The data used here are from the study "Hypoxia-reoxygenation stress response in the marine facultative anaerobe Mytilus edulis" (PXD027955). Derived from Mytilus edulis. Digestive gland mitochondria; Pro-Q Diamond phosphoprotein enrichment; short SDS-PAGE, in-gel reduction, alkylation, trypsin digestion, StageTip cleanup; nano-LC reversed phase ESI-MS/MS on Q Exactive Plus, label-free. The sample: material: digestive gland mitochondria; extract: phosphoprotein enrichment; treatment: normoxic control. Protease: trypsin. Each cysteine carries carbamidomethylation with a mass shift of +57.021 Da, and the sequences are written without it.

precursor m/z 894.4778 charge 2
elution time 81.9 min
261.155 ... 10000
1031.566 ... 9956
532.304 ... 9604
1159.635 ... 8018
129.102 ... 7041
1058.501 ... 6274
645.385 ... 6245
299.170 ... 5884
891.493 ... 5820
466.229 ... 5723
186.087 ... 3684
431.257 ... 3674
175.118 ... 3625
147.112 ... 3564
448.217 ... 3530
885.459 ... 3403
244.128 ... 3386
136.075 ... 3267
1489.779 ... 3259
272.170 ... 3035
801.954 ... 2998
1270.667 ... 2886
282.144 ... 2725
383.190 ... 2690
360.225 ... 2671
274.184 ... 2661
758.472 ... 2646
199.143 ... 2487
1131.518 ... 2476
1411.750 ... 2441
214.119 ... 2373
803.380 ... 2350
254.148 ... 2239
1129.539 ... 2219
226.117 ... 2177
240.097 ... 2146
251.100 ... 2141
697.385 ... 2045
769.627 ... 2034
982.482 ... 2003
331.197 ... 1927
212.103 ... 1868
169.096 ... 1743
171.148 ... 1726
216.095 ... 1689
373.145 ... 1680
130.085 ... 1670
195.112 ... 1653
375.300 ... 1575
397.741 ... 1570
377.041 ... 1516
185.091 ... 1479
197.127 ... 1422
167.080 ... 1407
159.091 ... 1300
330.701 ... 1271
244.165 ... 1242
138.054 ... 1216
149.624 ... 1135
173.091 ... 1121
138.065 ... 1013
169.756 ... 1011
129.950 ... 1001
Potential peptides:
1. QGLTTQQSDALLTAVNK (0.99)
Modified residues: none
Chemical formula: C75H130N22O28
Monoisotopic mass: 1786.9425 Da
Precursor mass error: -0.8 ppm
Intensity explained: 53%
Backbone bonds with an ion: 11 of 16
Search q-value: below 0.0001
Protein match: UBR4 (MEDL_22817, A0A8S3RQ56)
Position in protein: 1017-1033
Measured neutral mass: 1786.941 Da
Order not shown by the fragments: Q1-G2, T4-Q6, S8-A10
Labelled peaks: 261.155 y2, 1031.566 y10, 532.304 y5, 1159.635 y11, 129.102 y1-H2O, 645.385 y6, 299.170 b3, 186.087 b2, 431.257 y4, 147.112 y1, 885.459 prec-H2O(2+), 244.128 y2-NH3, 1489.779 y14, 801.954 y15(2+), 1270.667 y12-NH3, 282.144 b3-NH3, 383.190 b4-NH3, 360.225 y3, 758.472 y7, 214.119 int(VN), 216.095 int(QS), 130.085 y1-NH3, 173.091 int(TA)